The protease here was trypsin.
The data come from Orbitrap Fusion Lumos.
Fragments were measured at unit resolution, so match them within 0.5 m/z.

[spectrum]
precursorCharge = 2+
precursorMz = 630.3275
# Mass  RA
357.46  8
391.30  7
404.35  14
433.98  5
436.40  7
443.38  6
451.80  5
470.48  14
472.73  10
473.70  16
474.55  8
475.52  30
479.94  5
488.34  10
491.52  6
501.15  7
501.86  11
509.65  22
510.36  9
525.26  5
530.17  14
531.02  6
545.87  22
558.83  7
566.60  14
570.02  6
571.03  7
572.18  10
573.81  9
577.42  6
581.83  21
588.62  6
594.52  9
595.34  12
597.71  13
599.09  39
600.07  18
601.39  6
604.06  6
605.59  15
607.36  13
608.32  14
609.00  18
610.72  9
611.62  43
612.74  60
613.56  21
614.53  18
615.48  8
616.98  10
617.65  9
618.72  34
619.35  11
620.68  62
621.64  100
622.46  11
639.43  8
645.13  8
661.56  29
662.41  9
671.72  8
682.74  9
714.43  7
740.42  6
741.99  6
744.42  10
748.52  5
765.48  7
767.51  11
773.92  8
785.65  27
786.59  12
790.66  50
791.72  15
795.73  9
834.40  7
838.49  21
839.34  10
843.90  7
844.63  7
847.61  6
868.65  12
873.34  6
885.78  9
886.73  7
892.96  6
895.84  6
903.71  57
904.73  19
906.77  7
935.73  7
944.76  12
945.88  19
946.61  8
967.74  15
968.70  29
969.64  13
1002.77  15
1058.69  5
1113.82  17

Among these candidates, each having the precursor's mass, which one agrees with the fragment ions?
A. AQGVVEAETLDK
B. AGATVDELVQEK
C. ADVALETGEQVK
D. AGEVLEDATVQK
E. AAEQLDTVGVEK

Pick D, AGEVLEDATVQK.

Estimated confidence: firm
Fragment ions:
357.46  b4
470.48  b5
475.52  y4
566.60  y10++
621.64  precursor-H2O++
661.56  y6
662.41  y6 iso1
714.43  b7
767.51  b8-H2O
785.65  b8
786.59  b8 iso1
790.66  y7
791.72  y7 iso1
868.65  b9-H2O
903.71  y8
904.73  y8 iso1
967.74  b10-H2O
1002.77  y9
1113.82  b11 or y10-H2O